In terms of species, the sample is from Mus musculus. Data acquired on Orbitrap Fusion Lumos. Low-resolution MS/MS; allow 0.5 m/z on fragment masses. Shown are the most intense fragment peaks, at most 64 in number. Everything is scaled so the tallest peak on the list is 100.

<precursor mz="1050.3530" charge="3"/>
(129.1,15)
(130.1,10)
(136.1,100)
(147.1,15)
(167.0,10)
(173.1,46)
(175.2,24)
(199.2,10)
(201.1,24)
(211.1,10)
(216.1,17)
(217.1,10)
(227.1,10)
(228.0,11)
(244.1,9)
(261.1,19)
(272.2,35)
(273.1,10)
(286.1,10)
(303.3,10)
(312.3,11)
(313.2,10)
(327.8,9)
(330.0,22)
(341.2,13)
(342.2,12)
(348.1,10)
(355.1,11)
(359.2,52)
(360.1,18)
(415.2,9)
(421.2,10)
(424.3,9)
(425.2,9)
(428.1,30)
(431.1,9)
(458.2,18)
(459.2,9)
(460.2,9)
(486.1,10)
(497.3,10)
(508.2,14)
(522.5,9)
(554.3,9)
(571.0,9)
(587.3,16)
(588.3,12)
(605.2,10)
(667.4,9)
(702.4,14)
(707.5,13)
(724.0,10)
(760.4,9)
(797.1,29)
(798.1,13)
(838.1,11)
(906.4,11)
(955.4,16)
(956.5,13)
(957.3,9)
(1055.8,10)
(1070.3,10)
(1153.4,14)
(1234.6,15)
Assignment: no confident match
Measured neutral mass: 3148.037 Da